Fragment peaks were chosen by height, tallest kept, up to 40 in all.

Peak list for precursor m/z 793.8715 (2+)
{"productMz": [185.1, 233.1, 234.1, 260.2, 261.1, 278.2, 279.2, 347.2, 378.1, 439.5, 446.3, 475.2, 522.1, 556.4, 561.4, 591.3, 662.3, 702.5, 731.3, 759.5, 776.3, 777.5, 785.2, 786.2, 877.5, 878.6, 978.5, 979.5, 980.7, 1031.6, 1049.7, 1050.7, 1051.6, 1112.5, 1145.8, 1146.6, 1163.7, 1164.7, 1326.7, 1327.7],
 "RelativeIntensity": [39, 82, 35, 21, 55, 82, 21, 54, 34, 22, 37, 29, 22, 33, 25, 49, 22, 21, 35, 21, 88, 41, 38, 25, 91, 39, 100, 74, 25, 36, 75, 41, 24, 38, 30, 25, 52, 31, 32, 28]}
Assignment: EMYNATTNTDVLSK (prob. 0.99)
Formula: C66H107N17O26S
Calculated monoisotopic mass: 1585.7294 Da
Bond coverage: 10 of 13
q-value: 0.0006
Observed mass: 1585.728 Da
Explained peaks: 347.2 [y3] | 446.3 [y4] | 561.4 [y5] | 662.3 [y6] | 776.3 [y7] | 877.5 [y8] | 439.5 [y8 2+] | 978.5 [y9] | 1049.7 [y10] | 1163.7 [y11] | 1326.7 [y12] | 261.1 [b2] | 759.5 [y7-NH3] | 591.3 [b5-H2O] | 233.1 [a2] | 785.2 [precursor-H2O 2+] | 777.5 [y7 isotope] | 878.6 [y8 isotope] | 979.5 [y9 isotope] | 1050.7 [y10 isotope] | 1164.7 [y11 isotope] | 1327.7 [y12 isotope]

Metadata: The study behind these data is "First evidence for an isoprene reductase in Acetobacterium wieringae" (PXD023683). Recorded for this sample: organism: enrichment culture (Acetobacterium wieringae and Comamonas sp.); material: cells; medium: H2/bicarbonate minimal medium; treatment: isoprene; time: 10 days. The peptides result from digestion with trypsin. Measured on Orbitrap Fusion Lumos (HCD). Fragment masses are of low resolution, good to about 0.5 m/z.